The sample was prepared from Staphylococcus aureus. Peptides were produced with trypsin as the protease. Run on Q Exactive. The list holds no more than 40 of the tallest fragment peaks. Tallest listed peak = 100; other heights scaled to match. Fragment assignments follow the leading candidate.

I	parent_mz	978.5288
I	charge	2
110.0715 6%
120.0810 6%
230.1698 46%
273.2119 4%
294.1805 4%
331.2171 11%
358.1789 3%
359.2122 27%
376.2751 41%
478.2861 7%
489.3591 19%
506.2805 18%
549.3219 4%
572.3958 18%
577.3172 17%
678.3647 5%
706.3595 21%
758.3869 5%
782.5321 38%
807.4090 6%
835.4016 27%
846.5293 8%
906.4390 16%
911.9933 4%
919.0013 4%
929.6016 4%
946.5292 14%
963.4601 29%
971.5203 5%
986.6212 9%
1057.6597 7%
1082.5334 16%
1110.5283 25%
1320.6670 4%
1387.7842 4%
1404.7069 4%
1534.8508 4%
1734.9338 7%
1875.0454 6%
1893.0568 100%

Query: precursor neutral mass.
Result 1955.043 Da; calc: (m/z − 1.00728) × 2.

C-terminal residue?
That is lysine (K).

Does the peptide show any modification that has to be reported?
Yes. Mods: a TMT 6/10/11-plex tag on the N-terminus, oxidation on M11 and a TMT 6/10/11-plex tag on K13.

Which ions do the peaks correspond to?
  376.28 y1
  489.36 y2
  846.53 y5
  359.21 b1
  506.28 b2
  577.32 b3
  706.36 b4
  835.40 b5
  906.44 b6
  963.46 b7
  1110.53 b8
  1320.67 b10
  572.40 y3-CH4SO
  782.53 y5-CH4SO
  929.60 y6-CH4SO
  986.62 y7-CH4SO
  1057.66 y8-CH4SO
  331.22 a1
  478.29 a2
  549.32 a3
  678.36 a4
  807.41 a5
  1082.53 a8
  946.53 parent-CH4SO++
  358.18 int PLM(ox)
  120.08 imm F
  230.17 intact tag

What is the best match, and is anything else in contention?
#1 (tmt)-EFAEEAGFPLM(ox)IK(tmt) (99%)

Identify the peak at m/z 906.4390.
The ion b6 accounts for m/z 906.4390: the first 6 residues (EFAEEA), charge 1+.

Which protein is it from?
Pyruvate carboxylase (pycA, A0A0H3JRU9), residues 149 to 161.

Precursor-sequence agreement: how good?
From the calculated m/z, 978.5313, an error of -2.5 ppm follows.

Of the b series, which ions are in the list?
b1, b2, b3, b4, b5, b6, b7, b8 and b10.